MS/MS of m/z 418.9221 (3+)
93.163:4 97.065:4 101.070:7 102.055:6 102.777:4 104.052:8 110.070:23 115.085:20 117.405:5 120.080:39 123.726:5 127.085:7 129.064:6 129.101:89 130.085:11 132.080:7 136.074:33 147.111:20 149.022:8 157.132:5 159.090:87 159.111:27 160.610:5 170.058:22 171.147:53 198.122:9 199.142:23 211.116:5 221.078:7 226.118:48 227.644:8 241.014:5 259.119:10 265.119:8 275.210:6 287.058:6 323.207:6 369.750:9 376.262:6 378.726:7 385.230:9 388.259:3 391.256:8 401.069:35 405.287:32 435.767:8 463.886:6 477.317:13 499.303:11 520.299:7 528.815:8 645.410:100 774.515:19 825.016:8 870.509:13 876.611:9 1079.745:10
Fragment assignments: 101.070 (imm(Q)), 129.101 (y1-H2O), 130.085 (y1-NH3), 147.111 (y1), 159.090 (imm(W)), 171.147 (a2), 199.142 (b2), 275.210 (y2), 323.207 (y6(2+)), 376.262 (y3), 378.726 (y7-NH3(2+)), 385.230 (b3), 435.767 (y8(2+)), 477.317 (y4), 499.303 (PATTK internal), 520.299 (y9-NH3(2+)), 528.815 (y9(2+)), 645.410 (y6), 870.509 (y8)
Putative peptide: VVWPQPATTKK
ID confidence: 0.99
Other possibilities: nothing close
Molecular formula: C59H95N15O15; Monoisotopic mass: 1253.7132 Da; Explained intensity: 50%; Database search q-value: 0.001; Protein match: Homeodomain-interacting protein kinase 3 (HIPK3, Q9H422); Protein's organism: Homo sapiens

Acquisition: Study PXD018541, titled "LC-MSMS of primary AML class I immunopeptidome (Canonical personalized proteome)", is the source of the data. The origin of the sample is Homo sapiens. The sample: material: leukemic blasts; clinical group: acute myeloid leukemia; extract: MHC class I peptides. Protease: none. Note that the instrument was Q Exactive HF.